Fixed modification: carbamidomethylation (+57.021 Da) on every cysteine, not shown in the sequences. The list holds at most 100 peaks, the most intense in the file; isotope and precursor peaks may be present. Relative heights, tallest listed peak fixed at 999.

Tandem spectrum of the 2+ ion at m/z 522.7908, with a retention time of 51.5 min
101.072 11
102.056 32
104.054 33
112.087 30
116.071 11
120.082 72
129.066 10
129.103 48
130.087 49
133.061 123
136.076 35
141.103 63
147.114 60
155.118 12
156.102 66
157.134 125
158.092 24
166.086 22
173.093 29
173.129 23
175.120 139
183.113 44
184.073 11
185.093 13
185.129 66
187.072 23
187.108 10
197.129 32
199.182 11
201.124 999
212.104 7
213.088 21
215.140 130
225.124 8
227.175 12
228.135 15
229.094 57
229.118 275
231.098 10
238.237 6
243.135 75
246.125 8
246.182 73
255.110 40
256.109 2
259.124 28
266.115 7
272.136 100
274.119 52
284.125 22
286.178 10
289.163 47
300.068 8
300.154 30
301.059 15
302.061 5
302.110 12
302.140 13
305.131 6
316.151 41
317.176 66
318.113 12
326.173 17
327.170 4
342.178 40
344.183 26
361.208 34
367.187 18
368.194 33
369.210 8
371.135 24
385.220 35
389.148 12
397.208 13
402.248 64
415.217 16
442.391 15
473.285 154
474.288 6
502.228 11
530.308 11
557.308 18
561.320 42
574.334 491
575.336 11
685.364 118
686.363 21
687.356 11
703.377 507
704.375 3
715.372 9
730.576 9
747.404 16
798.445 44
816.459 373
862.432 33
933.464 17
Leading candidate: EVIETALNR
Certainty: 99%
Mods: none; Elemental formula: C44H77N13O16; Protein: Tetratricopeptide repeat protein (HMPREF9195_01420, A0AA87TEQ9); Observed mass: 1043.567 Da; Residues whose order the peaks leave open: E1-V2
Fragment ions: 102.056 is a1, 112.087 is Imm-R-NH3, 158.092 is y1-NH3, 173.093 is internal-TA, 175.120 is y1, 201.124 is a2, 213.088 is internal-ET-H2O, 215.140 is internal-IE-CO, 225.124 is internal-IE-H2O, 228.135 is internal-LN, 229.118 is b2, 231.098 is internal-ET, 243.135 is internal-IE, 272.136 is y2-NH3, 286.178 is internal-TAL, 289.163 is y2, 326.173 is internal-IET-H2O, 344.183 is internal-IET, 385.220 is y3-NH3, 402.248 is y3, 415.217 is internal-IETA, 473.285 is y4, 474.288 is y4 isotope, 557.308 is y5-NH3, 574.334 is y5, 575.336 is y5 isotope, 685.364 is y6-H2O, 686.363 is y6-H2O isotope, 703.377 is y6, 704.375 is y6 isotope, 798.445 is y7-H2O, 816.459 is y7
Likely co-fragmented peptide: LADWSIDVK, charge 2, m/z 523.78; its peaks: 147.114 is y1, 185.129 is b2, 246.182 is y2, 300.154 is b3, 361.208 is y3, 747.404 is y6, 862.432 is y7

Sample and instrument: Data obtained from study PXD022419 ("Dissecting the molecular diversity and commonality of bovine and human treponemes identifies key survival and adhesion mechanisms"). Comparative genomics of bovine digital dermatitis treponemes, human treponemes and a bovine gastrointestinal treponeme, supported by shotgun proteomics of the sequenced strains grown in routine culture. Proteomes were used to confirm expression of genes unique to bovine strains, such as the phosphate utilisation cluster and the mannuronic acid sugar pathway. The sample: organism: Treponema sp. T19; material: cell pellet. Enzyme: trypsin. Measurements were performed with Q Exactive as the instrument.